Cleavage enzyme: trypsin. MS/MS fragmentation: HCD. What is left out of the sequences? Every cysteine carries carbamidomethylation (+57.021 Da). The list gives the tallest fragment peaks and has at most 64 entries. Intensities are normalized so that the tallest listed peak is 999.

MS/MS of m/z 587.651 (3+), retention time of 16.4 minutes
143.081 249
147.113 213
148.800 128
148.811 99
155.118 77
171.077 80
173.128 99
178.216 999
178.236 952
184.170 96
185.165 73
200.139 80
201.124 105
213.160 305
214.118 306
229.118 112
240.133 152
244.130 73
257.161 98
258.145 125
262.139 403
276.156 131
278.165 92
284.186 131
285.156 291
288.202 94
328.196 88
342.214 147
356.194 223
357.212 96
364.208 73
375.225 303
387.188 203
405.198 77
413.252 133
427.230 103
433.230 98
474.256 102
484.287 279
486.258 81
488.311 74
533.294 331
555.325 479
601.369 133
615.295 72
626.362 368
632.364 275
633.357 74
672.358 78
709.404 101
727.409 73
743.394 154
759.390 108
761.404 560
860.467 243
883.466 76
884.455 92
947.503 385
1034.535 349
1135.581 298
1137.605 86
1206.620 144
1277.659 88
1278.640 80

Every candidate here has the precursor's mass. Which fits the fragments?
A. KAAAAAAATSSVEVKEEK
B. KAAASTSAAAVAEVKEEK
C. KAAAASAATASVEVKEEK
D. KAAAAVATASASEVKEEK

Candidate A, KAAAAAAATSSVEVKEEK. b and y ion matches: 23 for A, 10 for B, 13 for C and 10 for D.

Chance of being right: 0.99
Matched peaks:
m/z 761.404: y6+
m/z 555.325: b7+
m/z 947.503: y8+
m/z 626.362: b8+
m/z 1034.535: y9+
m/z 533.294: y4+
m/z 214.118: int AAA
m/z 1135.581: y10+
m/z 285.156: int AAAA
m/z 484.287: b6+
m/z 632.364: y5+
m/z 143.081: int AA
m/z 860.467: y7+
m/z 147.113: y1+
m/z 387.188: y3-H2O+
m/z 743.394: b16++
m/z 342.214: b4+
m/z 1206.620: y11+
m/z 413.252: b5+
m/z 276.156: y2+
m/z 258.145: y2-H2O+
m/z 229.118: int VE
m/z 201.124: int VE-CO
m/z 474.256: y8++
m/z 709.404: b9-H2O+
m/z 357.212: int EVK
m/z 278.165: b7++
m/z 884.455: b11-NH3+
m/z 1277.659: y12+
m/z 486.258: int EVKE
m/z 200.139: b2+
m/z 405.198: y3+
m/z 883.466: b11-H2O+
m/z 727.409: b9+
m/z 244.130: int AAT
m/z 364.208: b9++